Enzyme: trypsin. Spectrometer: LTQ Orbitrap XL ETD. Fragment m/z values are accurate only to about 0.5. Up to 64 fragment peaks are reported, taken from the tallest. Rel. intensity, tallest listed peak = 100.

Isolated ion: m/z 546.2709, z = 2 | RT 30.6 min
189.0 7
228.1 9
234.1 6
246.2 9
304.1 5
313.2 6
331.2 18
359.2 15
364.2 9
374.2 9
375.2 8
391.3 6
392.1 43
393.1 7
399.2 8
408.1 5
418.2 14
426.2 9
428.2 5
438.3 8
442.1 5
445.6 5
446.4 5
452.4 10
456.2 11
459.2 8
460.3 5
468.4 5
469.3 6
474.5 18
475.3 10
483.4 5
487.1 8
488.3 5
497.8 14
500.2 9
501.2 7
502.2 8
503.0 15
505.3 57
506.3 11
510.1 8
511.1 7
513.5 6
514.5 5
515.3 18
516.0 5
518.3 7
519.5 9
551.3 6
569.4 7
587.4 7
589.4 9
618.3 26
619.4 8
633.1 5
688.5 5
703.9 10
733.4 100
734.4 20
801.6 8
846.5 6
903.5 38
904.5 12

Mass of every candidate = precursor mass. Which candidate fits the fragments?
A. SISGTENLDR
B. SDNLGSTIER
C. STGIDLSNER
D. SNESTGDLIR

C fits best.

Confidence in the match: 0.99
Assigned peaks: 304.1 is y2+ | 418.2 is y3+ | 505.3 is y4+ | 618.3 is y5+ | 733.4 is y6+ | 846.5 is y7+ | 903.5 is y8+ | 452.4 is y8++ | 503.0 is y9++ | 189.0 is b2+ | 246.2 is b3+ | 359.2 is b4+ | 587.4 is b6+ | 228.1 is b3-H2O+ | 456.2 is b5-H2O+ | 569.4 is b6-H2O+ | 331.2 is a4+ | 506.3 is y4+ isotope | 619.4 is y5+ isotope | 734.4 is y6+ isotope | 904.5 is y8+ isotope